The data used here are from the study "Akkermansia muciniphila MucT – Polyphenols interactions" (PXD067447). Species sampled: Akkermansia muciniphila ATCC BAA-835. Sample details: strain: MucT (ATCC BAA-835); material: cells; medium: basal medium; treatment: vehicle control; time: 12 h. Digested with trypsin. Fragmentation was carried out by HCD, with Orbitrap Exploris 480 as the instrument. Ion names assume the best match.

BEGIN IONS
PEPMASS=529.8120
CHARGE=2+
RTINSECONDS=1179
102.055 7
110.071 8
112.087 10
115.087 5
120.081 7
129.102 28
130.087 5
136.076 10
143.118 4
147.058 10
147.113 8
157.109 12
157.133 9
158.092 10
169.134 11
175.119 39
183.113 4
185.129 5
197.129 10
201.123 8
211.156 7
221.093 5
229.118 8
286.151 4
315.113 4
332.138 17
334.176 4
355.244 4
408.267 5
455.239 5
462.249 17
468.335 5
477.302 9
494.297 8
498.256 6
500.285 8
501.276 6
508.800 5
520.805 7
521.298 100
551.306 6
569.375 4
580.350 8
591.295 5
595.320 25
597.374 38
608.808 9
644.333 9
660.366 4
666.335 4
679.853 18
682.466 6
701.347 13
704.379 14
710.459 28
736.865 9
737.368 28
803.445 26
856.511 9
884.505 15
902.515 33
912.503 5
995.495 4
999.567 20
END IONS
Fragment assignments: imm E 102.06, imm R-NH3 112.09, y1-H2O 157.11, y1-NH3 158.09, y1 175.12, y2-NH3 332.14, b3 355.24, y3 462.25, b4 468.34, parent-H2O(2+) 520.81, parent-NH3(2+) 521.30, a5 569.38, b5-NH3 580.35, y4 591.30, b5 597.37, a6 682.47, y5 704.38, b6 710.46, y6 803.45, a7 856.51, b7 884.51, y7 902.52
Candidate: RVVLEIC(+71.04)R
ID confidence: fairly high
Calculated monoisotopic mass: 1057.6066 Da
Mass error: +2.7 ppm
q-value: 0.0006
Source protein: Branched-chain-amino-acid aminotransferase (ilvE, B2UQ25)
Protein positions: 212-219
Neutral mass: 1057.609 Da
Order taken from the database: none